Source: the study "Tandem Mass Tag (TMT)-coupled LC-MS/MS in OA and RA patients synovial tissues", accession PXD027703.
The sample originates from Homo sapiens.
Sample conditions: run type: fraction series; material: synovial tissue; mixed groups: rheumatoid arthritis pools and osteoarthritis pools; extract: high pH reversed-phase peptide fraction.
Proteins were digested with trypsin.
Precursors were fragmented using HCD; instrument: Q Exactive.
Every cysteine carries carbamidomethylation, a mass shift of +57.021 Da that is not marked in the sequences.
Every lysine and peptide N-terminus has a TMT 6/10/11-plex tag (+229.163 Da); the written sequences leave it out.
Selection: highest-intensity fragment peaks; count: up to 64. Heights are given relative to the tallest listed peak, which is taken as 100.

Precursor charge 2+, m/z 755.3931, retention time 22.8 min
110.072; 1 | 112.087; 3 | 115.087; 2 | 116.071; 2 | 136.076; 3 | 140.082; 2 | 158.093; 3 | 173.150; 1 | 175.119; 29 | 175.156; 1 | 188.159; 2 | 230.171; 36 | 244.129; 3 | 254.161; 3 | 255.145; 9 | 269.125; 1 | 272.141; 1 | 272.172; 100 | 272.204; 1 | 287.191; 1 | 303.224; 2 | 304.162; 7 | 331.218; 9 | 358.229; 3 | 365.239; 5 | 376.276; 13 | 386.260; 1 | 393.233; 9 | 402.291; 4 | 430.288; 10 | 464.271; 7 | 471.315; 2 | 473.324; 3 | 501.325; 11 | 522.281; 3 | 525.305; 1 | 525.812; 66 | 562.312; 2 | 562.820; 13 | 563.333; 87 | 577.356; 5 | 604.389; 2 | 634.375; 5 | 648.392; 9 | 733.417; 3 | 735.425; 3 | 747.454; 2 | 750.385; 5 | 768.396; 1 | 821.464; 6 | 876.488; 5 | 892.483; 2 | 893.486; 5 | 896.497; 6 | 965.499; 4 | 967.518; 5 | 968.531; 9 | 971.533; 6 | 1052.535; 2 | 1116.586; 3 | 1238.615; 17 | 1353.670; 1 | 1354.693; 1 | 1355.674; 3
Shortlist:
1. TVAFSTESADPR: 99%
PTMs: only the fixed ones
Formula: C62[13C]4H105N16[15N]O23
Calculated monoisotopic mass: 1508.7674 Da
Precursor error: +2.8 ppm
Backbone bonds with an ion: 7 of 11
Organism: Homo sapiens
Neutral mass: 1508.772 Da
Specificity: one end was not made by the enzyme
Residues the ladder does not order: T6-D10
Fragment assignments: {"y1+": 175.119, "y2+": 272.172, "b1+": 331.218, "b2+": 430.288, "b3+": 501.325, "b4+": 648.392, "b5+": 735.425, "b10+": 1238.615, "y1-NH3+": 158.093, "y2-H2O+": 254.161, "y2-NH3+": 255.145, "a1+": 303.224, "a2+": 402.291, "a3+": 473.324, "imm(R-NH3)": 112.087, "cleaved tag": 230.171}